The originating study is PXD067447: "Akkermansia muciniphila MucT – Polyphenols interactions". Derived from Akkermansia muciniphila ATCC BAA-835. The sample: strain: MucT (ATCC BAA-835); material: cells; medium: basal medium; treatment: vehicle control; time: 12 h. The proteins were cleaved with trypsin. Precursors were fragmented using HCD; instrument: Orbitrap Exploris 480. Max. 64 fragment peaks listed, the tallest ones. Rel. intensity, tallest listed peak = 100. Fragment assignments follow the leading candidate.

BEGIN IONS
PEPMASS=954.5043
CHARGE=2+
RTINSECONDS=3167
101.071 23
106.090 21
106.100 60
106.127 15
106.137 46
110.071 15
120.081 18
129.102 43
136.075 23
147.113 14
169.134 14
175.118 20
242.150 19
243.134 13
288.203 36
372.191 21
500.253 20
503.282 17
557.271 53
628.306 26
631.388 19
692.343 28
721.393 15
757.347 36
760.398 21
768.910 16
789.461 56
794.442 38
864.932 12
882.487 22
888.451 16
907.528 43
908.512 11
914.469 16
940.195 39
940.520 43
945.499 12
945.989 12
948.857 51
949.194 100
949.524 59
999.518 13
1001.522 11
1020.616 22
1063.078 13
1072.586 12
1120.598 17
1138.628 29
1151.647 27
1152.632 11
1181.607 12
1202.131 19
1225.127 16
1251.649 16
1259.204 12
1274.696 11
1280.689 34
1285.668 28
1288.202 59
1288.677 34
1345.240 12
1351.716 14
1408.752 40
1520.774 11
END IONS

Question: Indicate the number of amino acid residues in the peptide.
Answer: The peptide is 16 residues long.

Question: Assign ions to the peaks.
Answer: {"b5": 557.271, "y1-H2O": 129.102, "y7": 907.528, "y12": 1408.752, "y6": 794.442, "b7": 757.347, "y10": 1280.689, "y9": 1151.647, "b6": 628.306, "imm Q": 101.071, "imm Y": 136.075, "y8": 1020.616, "b3": 372.191, "y13-NH3^2": 760.398, "b4": 500.253, "y5": 631.388, "imm F": 120.081, "y4": 503.282, "y13^2": 768.910, "y1": 147.113, "y11": 1351.716, "prec-NH3^2": 945.989, "prec-H2O^2": 945.499, "b13": 1520.774}

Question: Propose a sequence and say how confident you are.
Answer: [Gln->pyro-Glu]-QFIQGAEMILYKDLQK - firm

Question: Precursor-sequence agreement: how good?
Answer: Error in ppm: +4.1 (calculated m/z 954.5004).

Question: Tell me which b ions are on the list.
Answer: b3, b4, b5, b6, b7 and b13.